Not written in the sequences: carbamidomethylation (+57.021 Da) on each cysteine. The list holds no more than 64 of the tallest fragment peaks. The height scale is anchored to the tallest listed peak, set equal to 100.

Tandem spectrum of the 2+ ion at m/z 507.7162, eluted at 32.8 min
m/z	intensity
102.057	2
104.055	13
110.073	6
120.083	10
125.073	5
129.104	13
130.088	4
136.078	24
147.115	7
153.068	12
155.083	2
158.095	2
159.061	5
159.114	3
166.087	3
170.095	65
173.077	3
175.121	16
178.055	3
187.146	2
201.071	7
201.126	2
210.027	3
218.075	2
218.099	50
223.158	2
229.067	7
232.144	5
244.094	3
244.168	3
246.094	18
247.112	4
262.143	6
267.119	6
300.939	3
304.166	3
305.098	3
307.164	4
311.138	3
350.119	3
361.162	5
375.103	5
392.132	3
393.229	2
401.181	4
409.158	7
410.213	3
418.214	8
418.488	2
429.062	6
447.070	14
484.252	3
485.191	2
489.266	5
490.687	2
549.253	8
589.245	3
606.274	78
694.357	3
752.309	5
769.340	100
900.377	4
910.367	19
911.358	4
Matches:
1. NMYGMNER (99%)
Modifications: none
Elemental formula: C40H63N13O14S2
Precursor mass error: +11.8 ppm
Bonds covered: 7 of 7
Stretches of unproven order: none
Peak assignments:
102.057	2	Imm-E
104.055	13	Imm-M
110.073	6	unknown
120.083	10	unknown
125.073	5	unknown
129.104	13	unknown
130.088	4	unknown
136.078	24	Imm-Y
147.115	7	unknown
153.068	12	unknown
155.083	2	unknown
158.095	2	y1-NH3
159.061	5	unknown
159.114	3	unknown
166.087	3	unknown
170.095	65	unknown
173.077	3	unknown
175.121	16	y1
178.055	3	unknown
187.146	2	unknown
201.071	7	unknown
201.126	2	unknown
210.027	3	unknown
218.075	2	unknown
218.099	50	a2
223.158	2	unknown
229.067	7	b2-NH3
232.144	5	unknown
244.094	3	int NE
244.168	3	unknown
246.094	18	b2
247.112	4	unknown
262.143	6	unknown
267.119	6	unknown
300.939	3	unknown
304.166	3	y2
305.098	3	unknown
307.164	4	unknown
311.138	3	unknown
350.119	3	unknown
361.162	5	unknown
375.103	5	unknown
392.132	3	b3-NH3
393.229	2	unknown
401.181	4	y3-NH3
409.158	7	b3
410.213	3	unknown
418.214	8	y3
418.488	2	unknown
429.062	6	unknown
447.070	14	unknown
484.252	3	unknown
485.191	2	unknown
489.266	5	unknown
490.687	2	unknown
549.253	8	y4
589.245	3	y5-NH3
606.274	78	y5
694.357	3	unknown
752.309	5	y6-NH3
769.340	100	y6
900.377	4	y7
910.367	19	unknown
911.358	4	unknown

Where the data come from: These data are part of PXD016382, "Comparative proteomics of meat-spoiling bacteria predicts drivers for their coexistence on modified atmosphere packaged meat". Digestion: trypsin. Instrument: Q Exactive HF-X; fragmentation: HCD.